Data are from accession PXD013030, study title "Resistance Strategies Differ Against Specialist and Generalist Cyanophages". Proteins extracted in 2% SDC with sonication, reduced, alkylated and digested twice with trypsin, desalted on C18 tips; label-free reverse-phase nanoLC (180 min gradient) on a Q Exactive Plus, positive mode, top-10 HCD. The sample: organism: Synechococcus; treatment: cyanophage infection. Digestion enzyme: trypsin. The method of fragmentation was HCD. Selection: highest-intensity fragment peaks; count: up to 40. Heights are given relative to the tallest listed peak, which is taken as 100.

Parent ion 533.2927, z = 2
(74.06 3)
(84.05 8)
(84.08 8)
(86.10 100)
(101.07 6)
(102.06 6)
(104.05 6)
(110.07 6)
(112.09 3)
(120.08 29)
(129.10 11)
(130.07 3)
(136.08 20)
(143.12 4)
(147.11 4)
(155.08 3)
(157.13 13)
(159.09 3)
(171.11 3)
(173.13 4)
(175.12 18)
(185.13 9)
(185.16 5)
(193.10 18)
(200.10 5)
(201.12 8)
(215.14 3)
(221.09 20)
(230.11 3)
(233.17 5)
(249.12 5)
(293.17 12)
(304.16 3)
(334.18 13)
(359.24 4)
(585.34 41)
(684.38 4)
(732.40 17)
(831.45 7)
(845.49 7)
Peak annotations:
175.12	y(1)
359.24	y(3)
585.34	y(5)
293.17	y(5)²⁺
732.40	y(6)
845.49	y(7)
221.09	b(2)
334.18	b(3)
193.10	a(2)
157.13	internal IA-CO
185.13	internal IA
84.05	E-H2O immonium
86.10	L/I immonium
102.06	E immonium
112.09	R-NH3 immonium
120.08	F immonium
136.08	Y immonium
Rank 1: GYLFPEIAR (98%)
Calculated monoisotopic mass: 1064.5655 Da
Error: +5.0 ppm
Share of listed intensity explained: 75%
Cleavages seen: 5 of 8
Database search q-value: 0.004
Neutral mass: 1064.571 Da
Cleavage: one end was not made by the enzyme